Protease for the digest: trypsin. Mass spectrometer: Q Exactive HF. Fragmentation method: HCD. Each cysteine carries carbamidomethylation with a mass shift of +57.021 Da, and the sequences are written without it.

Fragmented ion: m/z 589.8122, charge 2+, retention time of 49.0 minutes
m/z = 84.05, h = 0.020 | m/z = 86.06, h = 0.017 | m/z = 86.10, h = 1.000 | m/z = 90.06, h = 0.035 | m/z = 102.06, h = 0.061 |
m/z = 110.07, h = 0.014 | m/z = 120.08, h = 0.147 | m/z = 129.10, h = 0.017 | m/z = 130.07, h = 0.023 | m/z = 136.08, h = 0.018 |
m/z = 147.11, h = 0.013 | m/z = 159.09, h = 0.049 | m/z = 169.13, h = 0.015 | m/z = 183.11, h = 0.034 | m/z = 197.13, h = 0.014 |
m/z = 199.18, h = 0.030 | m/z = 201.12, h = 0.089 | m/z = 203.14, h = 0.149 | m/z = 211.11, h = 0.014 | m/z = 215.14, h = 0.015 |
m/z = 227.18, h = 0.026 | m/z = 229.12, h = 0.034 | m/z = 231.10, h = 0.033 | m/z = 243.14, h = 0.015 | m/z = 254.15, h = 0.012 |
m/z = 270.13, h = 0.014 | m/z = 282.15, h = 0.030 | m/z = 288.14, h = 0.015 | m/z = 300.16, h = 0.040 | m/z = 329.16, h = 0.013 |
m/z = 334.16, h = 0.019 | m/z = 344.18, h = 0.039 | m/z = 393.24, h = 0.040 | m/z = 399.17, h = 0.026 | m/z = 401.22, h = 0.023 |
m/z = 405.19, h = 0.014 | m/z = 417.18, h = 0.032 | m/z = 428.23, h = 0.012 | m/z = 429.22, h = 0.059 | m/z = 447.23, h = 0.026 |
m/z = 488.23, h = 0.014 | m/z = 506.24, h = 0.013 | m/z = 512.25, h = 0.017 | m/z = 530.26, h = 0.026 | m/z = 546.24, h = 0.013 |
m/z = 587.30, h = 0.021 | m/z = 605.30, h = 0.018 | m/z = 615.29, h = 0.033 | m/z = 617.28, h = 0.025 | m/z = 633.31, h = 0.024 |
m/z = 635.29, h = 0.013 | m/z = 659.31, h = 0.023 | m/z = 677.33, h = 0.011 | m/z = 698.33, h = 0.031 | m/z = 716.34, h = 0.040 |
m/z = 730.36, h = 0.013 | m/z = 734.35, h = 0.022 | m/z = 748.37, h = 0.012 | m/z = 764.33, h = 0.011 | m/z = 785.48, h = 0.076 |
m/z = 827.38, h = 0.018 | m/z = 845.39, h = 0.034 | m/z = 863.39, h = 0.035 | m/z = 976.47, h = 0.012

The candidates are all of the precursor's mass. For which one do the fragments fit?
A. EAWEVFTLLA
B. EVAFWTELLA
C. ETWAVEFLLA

(B)

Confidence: high, 99%
Labelled peaks: y1 at 90.06 | y2 at 203.14 | b2 at 229.12 | b3 at 300.16 | b4 at 447.23 | b5 at 633.31 | b6 at 734.35 | b7 at 863.39 | b8 at 976.47 | b2-H2O at 211.11 | b3-H2O at 282.15 | b4-H2O at 429.22 | b5-H2O at 615.29 | b6-H2O at 716.34 | b7-H2O at 845.39 | a1 at 102.06 | a2 at 201.12 | internal-LL-CO at 199.18 | internal-EL-CO at 215.14 | internal-LL at 227.18 | internal-TE at 231.10 | internal-EL at 243.14 | internal-WT-H2O at 270.13 | internal-WT at 288.14 | internal-FW at 334.16 | internal-TEL at 344.18 | internal-WTE-H2O at 399.17 | internal-AFW at 405.19 | internal-WTE at 417.18 | internal-AFWT at 506.24 | internal-WTEL at 530.26 | E-H2O immonium at 84.05 | L/I immonium at 86.10 | F immonium at 120.08 | W immonium at 159.09